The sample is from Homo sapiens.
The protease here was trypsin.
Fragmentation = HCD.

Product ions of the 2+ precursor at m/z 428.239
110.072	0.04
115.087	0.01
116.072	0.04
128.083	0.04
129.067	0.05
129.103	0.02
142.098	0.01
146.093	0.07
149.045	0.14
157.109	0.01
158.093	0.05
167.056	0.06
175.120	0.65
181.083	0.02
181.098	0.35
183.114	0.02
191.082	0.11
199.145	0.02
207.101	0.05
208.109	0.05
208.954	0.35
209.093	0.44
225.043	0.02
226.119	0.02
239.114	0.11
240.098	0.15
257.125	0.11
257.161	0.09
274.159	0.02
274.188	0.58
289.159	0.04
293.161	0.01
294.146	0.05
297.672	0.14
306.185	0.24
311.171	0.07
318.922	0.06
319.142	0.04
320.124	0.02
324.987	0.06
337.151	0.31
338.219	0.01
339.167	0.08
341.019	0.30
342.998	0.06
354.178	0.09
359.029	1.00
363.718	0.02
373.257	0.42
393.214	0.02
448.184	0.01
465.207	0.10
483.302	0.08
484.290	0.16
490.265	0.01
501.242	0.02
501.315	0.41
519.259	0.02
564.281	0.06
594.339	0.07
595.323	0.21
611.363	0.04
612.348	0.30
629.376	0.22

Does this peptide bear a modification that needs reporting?
None to report.

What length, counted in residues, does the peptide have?
It has 7 residues.

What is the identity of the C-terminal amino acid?
Arginine (R).

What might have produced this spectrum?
{"EPQQVVR": 0.99}

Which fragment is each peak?
157.109	y1-18
158.093	y1-17
175.120	y1
199.145	internal VV
209.093	b2-18
226.119	internal PQ
257.125	internal QQ
257.161	y2-17
274.188	y2
337.151	b3-18
354.178	internal PQQ
363.718	y6^2+
373.257	y3
465.207	b4-18
483.302	y4-18
484.290	y4-17
501.315	y4
564.281	b5-18
612.348	y5-17
629.376	y5

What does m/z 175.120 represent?
Identity of m/z 175.120: y1 - the last residue (R), charge 1+.

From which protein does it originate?
Alpha-ketoglutarate-dependent dioxygenase alkB homolog 3 (ALKBH3, Q96Q83), residues 58 to 64.

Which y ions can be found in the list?
y1, y2, y3, y4, y5 and y6.

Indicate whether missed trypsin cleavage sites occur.
None were missed.